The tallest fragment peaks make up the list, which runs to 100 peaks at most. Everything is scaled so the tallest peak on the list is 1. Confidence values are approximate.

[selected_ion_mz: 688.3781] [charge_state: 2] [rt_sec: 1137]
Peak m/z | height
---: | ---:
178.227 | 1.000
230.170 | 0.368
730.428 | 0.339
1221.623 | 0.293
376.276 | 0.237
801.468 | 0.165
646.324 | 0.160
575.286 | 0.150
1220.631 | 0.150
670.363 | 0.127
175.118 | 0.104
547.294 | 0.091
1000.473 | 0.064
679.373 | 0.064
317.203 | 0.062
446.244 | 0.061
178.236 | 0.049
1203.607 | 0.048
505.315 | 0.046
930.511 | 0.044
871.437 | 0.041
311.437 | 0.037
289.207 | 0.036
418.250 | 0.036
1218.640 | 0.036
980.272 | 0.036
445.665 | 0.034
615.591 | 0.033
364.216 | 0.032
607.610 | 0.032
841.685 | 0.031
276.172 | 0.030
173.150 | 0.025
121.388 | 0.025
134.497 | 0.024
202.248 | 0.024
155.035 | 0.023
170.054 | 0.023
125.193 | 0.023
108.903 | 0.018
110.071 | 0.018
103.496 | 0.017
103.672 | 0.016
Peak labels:
376.276	y1 +K[TMT6plex]
505.315	y2 +E
730.428	y4 +PQ
801.468	y5 +A
930.511	y6 +E
317.203	b1 +[TMT6plex]-S
446.244	b2 +E
575.286	b3 +E
646.324	b4 +A
871.437	b6 +PQ
1000.473	b7 +E
289.207	a1
418.250	a2
547.294	a3
679.373	prec-H2O++
230.170	intact tag
Rank 1: [TMT6plex]-SEEAPQEK[TMT6plex]
Confidence: very high, 99%
Also possible: none found
Formula: C53[13C]8H100N12[15N]2O21
Precursor error: +1.4 ppm
Explained intensity: 46%
Backbone bonds with an ion: 6 of 7
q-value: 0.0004
Organism: Rattus norvegicus
Stretches of unproven order: P5-Q6

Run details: The sample analysed here came from Rattus norvegicus. The enzyme used for digestion was trypsin. Acquisition details: instrument Q Exactive, fragmentation HCD.